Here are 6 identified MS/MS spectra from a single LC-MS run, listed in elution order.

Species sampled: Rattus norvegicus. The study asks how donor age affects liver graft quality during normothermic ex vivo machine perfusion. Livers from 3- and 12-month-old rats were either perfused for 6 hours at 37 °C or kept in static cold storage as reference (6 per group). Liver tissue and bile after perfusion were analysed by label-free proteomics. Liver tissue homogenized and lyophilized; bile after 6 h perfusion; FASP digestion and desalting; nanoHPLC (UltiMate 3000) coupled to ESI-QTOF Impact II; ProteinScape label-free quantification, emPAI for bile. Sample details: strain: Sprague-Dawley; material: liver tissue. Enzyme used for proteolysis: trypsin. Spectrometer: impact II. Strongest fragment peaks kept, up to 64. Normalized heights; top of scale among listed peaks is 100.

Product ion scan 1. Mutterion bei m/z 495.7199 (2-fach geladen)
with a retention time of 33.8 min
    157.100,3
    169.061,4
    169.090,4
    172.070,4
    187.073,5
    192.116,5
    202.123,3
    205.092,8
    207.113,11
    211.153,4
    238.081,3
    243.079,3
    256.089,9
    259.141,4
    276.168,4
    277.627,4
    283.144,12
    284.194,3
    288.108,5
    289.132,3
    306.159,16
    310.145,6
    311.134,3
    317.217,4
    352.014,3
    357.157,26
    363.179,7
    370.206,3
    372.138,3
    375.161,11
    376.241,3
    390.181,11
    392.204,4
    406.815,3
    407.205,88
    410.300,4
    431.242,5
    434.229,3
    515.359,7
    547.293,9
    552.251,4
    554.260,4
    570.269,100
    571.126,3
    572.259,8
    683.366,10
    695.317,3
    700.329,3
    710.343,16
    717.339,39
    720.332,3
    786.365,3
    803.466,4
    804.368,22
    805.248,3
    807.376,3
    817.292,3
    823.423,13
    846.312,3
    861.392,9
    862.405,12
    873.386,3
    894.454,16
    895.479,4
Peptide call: EGSFYTMR
Est. probability: 0.99
PTMs: none | Bonds covered: 6 of 7 | From protein: UDP-glucuronosyltransferase 1A1 (Ugt1a1, Q64550) | Position in protein: 72-79 | Organism: Rattus norvegicus | Precursor neutral mass: 989.425 Da
Fragment matches:
    157.100,3 unknown
    169.061,4 b_2-H2O
    169.090,4 unknown
    172.070,4 unknown
    187.073,5 b_2
    192.116,5 unknown
    202.123,3 unknown
    205.092,8 unknown
    207.113,11 unknown
    211.153,4 unknown
    238.081,3 unknown
    243.079,3 unknown
    256.089,9 b_3-H2O
    259.141,4 unknown
    276.168,4 unknown
    277.627,4 unknown
    283.144,12 unknown
    284.194,3 unknown
    288.108,5 unknown
    289.132,3 y_2-NH3
    306.159,16 y_2
    310.145,6 unknown
    311.134,3 unknown
    317.217,4 unknown
    352.014,3 unknown
    357.157,26 unknown
    363.179,7 unknown
    370.206,3 unknown
    372.138,3 unknown
    375.161,11 unknown
    376.241,3 unknown
    390.181,11 y_3-NH3
    392.204,4 unknown
    406.815,3 unknown
    407.205,88 y_3
    410.300,4 unknown
    431.242,5 unknown
    434.229,3 unknown
    515.359,7 unknown
    547.293,9 unknown
    552.251,4 unknown
    554.260,4 unknown
    570.269,100 y_4
    571.126,3 unknown
    572.259,8 unknown
    683.366,10 unknown
    695.317,3 unknown
    700.329,3 unknown
    710.343,16 unknown
    717.339,39 y_5
    720.332,3 unknown
    786.365,3 y_6-H2O
    803.466,4 unknown
    804.368,22 y_6
    805.248,3 unknown
    807.376,3 unknown
    817.292,3 unknown
    823.423,13 unknown
    846.312,3 unknown
    861.392,9 y_7
    862.405,12 unknown
    873.386,3 unknown
    894.454,16 unknown
    895.479,4 unknown

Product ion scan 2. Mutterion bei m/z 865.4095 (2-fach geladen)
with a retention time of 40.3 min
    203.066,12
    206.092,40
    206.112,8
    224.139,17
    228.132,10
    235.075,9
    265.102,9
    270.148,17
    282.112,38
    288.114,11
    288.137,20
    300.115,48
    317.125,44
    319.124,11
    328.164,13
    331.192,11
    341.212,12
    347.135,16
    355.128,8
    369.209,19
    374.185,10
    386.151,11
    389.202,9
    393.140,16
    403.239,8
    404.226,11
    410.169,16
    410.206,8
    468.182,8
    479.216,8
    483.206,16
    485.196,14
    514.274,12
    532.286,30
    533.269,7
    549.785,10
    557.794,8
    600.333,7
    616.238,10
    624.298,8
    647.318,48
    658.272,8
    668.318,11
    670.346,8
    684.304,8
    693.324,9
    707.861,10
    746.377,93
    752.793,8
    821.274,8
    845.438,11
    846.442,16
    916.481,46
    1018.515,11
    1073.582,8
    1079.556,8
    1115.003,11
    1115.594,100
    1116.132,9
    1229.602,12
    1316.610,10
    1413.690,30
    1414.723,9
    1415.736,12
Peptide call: MGQPSDPTAVVDQQTR
Est. probability: 0.99
PTMs: none | Bonds covered: 9 of 15 | Precursor neutral mass: 1728.804 Da
Fragment matches:
    203.066,12 unknown
    206.092,40 unknown
    206.112,8 unknown
    224.139,17 unknown
    228.132,10 unknown
    235.075,9 unknown
    265.102,9 unknown
    270.148,17 unknown
    282.112,38 unknown
    288.114,11 unknown
    288.137,20 unknown
    300.115,48 unknown
    317.125,44 b_3
    319.124,11 unknown
    328.164,13 unknown
    331.192,11 unknown
    341.212,12 unknown
    347.135,16 unknown
    355.128,8 unknown
    369.209,19 PTAV internal
    374.185,10 unknown
    386.151,11 unknown
    389.202,9 unknown
    393.140,16 unknown
    403.239,8 unknown
    404.226,11 y_3
    410.169,16 unknown
    410.206,8 unknown
    468.182,8 unknown
    479.216,8 unknown
    483.206,16 b_5-H2O
    485.196,14 unknown
    514.274,12 y_4-H2O
    532.286,30 y_4
    533.269,7 unknown
    549.785,10 unknown
    557.794,8 y_10^2
    600.333,7 unknown
    616.238,10 b_6
    624.298,8 unknown
    647.318,48 y_5
    658.272,8 unknown
    668.318,11 unknown
    670.346,8 unknown
    684.304,8 unknown
    693.324,9 unknown
    707.861,10 unknown
    746.377,93 y_6
    752.793,8 unknown
    821.274,8 unknown
    845.438,11 y_7
    846.442,16 unknown
    916.481,46 y_8
    1018.515,11 unknown
    1073.582,8 unknown
    1079.556,8 unknown
    1115.003,11 unknown
    1115.594,100 unknown
    1116.132,9 unknown
    1229.602,12 y_11
    1316.610,10 unknown
    1413.690,30 y_13
    1414.723,9 unknown
    1415.736,12 unknown

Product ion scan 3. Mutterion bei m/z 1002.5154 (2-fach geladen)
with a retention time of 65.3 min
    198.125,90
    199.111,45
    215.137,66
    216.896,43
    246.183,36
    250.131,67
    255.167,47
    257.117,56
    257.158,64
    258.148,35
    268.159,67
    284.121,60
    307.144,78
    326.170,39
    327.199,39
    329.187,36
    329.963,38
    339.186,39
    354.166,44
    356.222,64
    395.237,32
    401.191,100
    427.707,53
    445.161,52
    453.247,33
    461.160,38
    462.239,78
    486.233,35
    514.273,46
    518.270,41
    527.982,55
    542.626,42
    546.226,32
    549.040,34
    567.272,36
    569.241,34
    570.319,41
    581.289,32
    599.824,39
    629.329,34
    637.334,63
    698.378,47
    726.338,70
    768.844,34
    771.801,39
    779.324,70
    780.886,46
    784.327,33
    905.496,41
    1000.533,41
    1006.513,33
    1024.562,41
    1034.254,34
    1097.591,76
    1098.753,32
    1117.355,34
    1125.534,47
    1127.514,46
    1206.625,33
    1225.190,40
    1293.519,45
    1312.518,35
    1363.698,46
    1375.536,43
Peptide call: EIIATDYTPQNLQELQK
Est. probability: 0.90
PTMs: none | Bonds covered: 4 of 16 | Precursor neutral mass: 2003.016 Da
Fragment matches:
    198.125,90 unknown
    199.111,45 unknown
    215.137,66 a_2
    216.896,43 unknown
    246.183,36 unknown
    250.131,67 unknown
    255.167,47 unknown
    257.117,56 unknown
    257.158,64 unknown
    258.148,35 y_2-NH3
    268.159,67 unknown
    284.121,60 unknown
    307.144,78 unknown
    326.170,39 unknown
    327.199,39 unknown
    329.187,36 unknown
    329.963,38 unknown
    339.186,39 unknown
    354.166,44 unknown
    356.222,64 b_3
    395.237,32 unknown
    401.191,100 unknown
    427.707,53 unknown
    445.161,52 unknown
    453.247,33 unknown
    461.160,38 unknown
    462.239,78 unknown
    486.233,35 unknown
    514.273,46 unknown
    518.270,41 unknown
    527.982,55 unknown
    542.626,42 unknown
    546.226,32 unknown
    549.040,34 unknown
    567.272,36 unknown
    569.241,34 unknown
    570.319,41 unknown
    581.289,32 unknown
    599.824,39 y_10^2
    629.329,34 unknown
    637.334,63 unknown
    698.378,47 unknown
    726.338,70 unknown
    768.844,34 unknown
    771.801,39 unknown
    779.324,70 unknown
    780.886,46 y_13-NH3^2
    784.327,33 unknown
    905.496,41 unknown
    1000.533,41 y_8
    1006.513,33 unknown
    1024.562,41 unknown
    1034.254,34 unknown
    1097.591,76 y_9
    1098.753,32 unknown
    1117.355,34 unknown
    1125.534,47 unknown
    1127.514,46 unknown
    1206.625,33 unknown
    1225.190,40 unknown
    1293.519,45 unknown
    1312.518,35 unknown
    1363.698,46 unknown
    1375.536,43 unknown

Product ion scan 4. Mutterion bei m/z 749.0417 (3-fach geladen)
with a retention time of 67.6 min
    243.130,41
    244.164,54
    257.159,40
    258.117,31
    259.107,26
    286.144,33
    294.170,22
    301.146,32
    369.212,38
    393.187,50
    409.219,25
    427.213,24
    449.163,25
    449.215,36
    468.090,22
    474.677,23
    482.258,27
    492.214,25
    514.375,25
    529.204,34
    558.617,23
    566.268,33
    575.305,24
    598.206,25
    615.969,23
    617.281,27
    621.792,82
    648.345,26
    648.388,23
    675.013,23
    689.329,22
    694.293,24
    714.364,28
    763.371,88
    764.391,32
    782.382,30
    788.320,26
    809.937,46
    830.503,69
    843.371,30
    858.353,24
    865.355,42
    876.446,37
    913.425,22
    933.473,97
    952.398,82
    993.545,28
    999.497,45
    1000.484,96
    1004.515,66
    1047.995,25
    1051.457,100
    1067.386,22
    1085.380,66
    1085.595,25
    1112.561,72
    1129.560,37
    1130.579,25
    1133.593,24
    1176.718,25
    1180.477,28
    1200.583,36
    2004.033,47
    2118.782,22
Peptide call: GVGAVKENDEIEAGIDGVVSMR
Est. probability: 0.90
PTMs: none | Bonds covered: 7 of 21 | From protein: Oxaloacetate tautomerase FAHD1, mitochondrial (Fahd1, Q6AYQ8) | Position in protein: 192-213 | Organism: Rattus norvegicus | Precursor neutral mass: 2244.103 Da
Fragment matches:
    243.130,41 unknown
    244.164,54 unknown
    257.159,40 unknown
    258.117,31 unknown
    259.107,26 unknown
    286.144,33 unknown
    294.170,22 unknown
    301.146,32 unknown
    369.212,38 unknown
    393.187,50 y_3
    409.219,25 unknown
    427.213,24 unknown
    449.163,25 unknown
    449.215,36 unknown
    468.090,22 unknown
    474.677,23 unknown
    482.258,27 unknown
    492.214,25 unknown
    514.375,25 unknown
    529.204,34 unknown
    558.617,23 unknown
    566.268,33 unknown
    575.305,24 unknown
    598.206,25 unknown
    615.969,23 unknown
    617.281,27 unknown
    621.792,82 unknown
    648.345,26 y_6
    648.388,23 unknown
    675.013,23 unknown
    689.329,22 unknown
    694.293,24 unknown
    714.364,28 unknown
    763.371,88 y_7
    764.391,32 unknown
    782.382,30 unknown
    788.320,26 unknown
    809.937,46 unknown
    830.503,69 unknown
    843.371,30 unknown
    858.353,24 unknown
    865.355,42 unknown
    876.446,37 y_8
    913.425,22 unknown
    933.473,97 y_9
    952.398,82 unknown
    993.545,28 unknown
    999.497,45 unknown
    1000.484,96 unknown
    1004.515,66 y_10
    1047.995,25 unknown
    1051.457,100 unknown
    1067.386,22 unknown
    1085.380,66 unknown
    1085.595,25 unknown
    1112.561,72 b_11
    1129.560,37 unknown
    1130.579,25 unknown
    1133.593,24 unknown
    1176.718,25 unknown
    1180.477,28 unknown
    1200.583,36 unknown
    2004.033,47 unknown
    2118.782,22 unknown

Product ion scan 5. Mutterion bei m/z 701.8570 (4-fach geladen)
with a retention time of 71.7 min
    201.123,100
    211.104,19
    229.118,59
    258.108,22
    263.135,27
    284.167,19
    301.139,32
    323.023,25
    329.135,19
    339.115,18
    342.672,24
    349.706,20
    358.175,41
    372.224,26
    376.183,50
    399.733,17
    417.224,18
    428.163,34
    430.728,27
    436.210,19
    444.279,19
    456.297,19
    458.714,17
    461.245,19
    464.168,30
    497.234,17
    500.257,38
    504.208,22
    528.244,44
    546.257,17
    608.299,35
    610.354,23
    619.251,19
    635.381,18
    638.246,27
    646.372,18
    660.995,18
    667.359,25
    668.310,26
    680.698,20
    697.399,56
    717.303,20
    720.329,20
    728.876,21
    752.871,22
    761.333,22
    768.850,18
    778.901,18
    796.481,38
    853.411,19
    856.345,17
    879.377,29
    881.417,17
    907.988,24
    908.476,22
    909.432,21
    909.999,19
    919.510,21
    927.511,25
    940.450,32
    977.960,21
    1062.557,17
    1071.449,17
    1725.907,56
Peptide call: EVFSTQADLSGITGDKDLMVSQVVHK
Est. probability: 0.90
PTMs: none | Bonds covered: 7 of 25 | Precursor neutral mass: 2803.399 Da
Fragment matches:
    201.123,100 a_2
    211.104,19 b_2-H2O
    229.118,59 b_2
    258.108,22 unknown
    263.135,27 unknown
    284.167,19 y_2
    301.139,32 unknown
    323.023,25 unknown
    329.135,19 unknown
    339.115,18 unknown
    342.672,24 unknown
    349.706,20 unknown
    358.175,41 b_3-H2O
    372.224,26 unknown
    376.183,50 b_3
    399.733,17 unknown
    417.224,18 unknown
    428.163,34 unknown
    430.728,27 unknown
    436.210,19 unknown
    444.279,19 unknown
    456.297,19 unknown
    458.714,17 unknown
    461.245,19 unknown
    464.168,30 unknown
    497.234,17 unknown
    500.257,38 unknown
    504.208,22 unknown
    528.244,44 unknown
    546.257,17 b_5-H2O
    608.299,35 unknown
    610.354,23 unknown
    619.251,19 unknown
    635.381,18 unknown
    638.246,27 unknown
    646.372,18 unknown
    660.995,18 unknown
    667.359,25 unknown
    668.310,26 unknown
    680.698,20 unknown
    697.399,56 y_6
    717.303,20 unknown
    720.329,20 unknown
    728.876,21 unknown
    752.871,22 unknown
    761.333,22 unknown
    768.850,18 unknown
    778.901,18 y_14^2
    796.481,38 y_7
    853.411,19 unknown
    856.345,17 unknown
    879.377,29 unknown
    881.417,17 unknown
    907.988,24 unknown
    908.476,22 unknown
    909.432,21 unknown
    909.999,19 unknown
    919.510,21 unknown
    927.511,25 y_8
    940.450,32 unknown
    977.960,21 unknown
    1062.557,17 unknown
    1071.449,17 unknown
    1725.907,56 unknown

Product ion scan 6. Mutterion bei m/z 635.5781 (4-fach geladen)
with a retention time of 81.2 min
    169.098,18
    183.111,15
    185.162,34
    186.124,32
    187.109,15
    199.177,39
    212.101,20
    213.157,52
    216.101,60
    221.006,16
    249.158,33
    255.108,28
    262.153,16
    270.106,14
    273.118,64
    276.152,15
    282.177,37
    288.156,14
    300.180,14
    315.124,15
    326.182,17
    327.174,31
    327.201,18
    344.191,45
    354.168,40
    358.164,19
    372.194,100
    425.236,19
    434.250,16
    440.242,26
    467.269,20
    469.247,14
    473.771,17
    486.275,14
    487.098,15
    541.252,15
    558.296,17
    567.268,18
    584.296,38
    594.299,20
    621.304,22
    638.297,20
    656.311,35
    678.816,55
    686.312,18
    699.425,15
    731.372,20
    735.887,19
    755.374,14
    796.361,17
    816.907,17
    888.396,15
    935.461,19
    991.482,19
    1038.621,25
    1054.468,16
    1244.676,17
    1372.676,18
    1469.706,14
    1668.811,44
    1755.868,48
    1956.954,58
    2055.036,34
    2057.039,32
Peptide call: GTNVIVSLSSILHDDKEFPNPEK
Est. probability: 0.90
PTMs: none | Bonds covered: 9 of 22 | From protein: Cytochrome P450 2C11 (Cyp2c11, P08683) | Position in protein: 384-406 | Organism: Rattus norvegicus | Precursor neutral mass: 2538.283 Da
Fragment matches:
    169.098,18 unknown
    183.111,15 unknown
    185.162,34 unknown
    186.124,32 unknown
    187.109,15 y_3^2
    199.177,39 unknown
    212.101,20 unknown
    213.157,52 unknown
    216.101,60 unknown
    221.006,16 unknown
    249.158,33 unknown
    255.108,28 b_3-H2O
    262.153,16 unknown
    270.106,14 unknown
    273.118,64 b_3
    276.152,15 y_2
    282.177,37 unknown
    288.156,14 SLS internal
    300.180,14 unknown
    315.124,15 unknown
    326.182,17 unknown
    327.174,31 unknown
    327.201,18 NVI internal
    344.191,45 a_4
    354.168,40 unknown
    358.164,19 unknown
    372.194,100 b_4
    425.236,19 unknown
    434.250,16 unknown
    440.242,26 unknown
    467.269,20 b_5-H2O
    469.247,14 y_4-H2O
    473.771,17 unknown
    486.275,14 unknown
    487.098,15 unknown
    541.252,15 unknown
    558.296,17 unknown
    567.268,18 y_5-NH3
    584.296,38 y_5
    594.299,20 unknown
    621.304,22 unknown
    638.297,20 unknown
    656.311,35 unknown
    678.816,55 unknown
    686.312,18 unknown
    699.425,15 unknown
    731.372,20 y_6
    735.887,19 unknown
    755.374,14 unknown
    796.361,17 unknown
    816.907,17 unknown
    888.396,15 unknown
    935.461,19 unknown
    991.482,19 unknown
    1038.621,25 unknown
    1054.468,16 unknown
    1244.676,17 unknown
    1372.676,18 unknown
    1469.706,14 unknown
    1668.811,44 y_14
    1755.868,48 y_15
    1956.954,58 unknown
    2055.036,34 y_18
    2057.039,32 unknown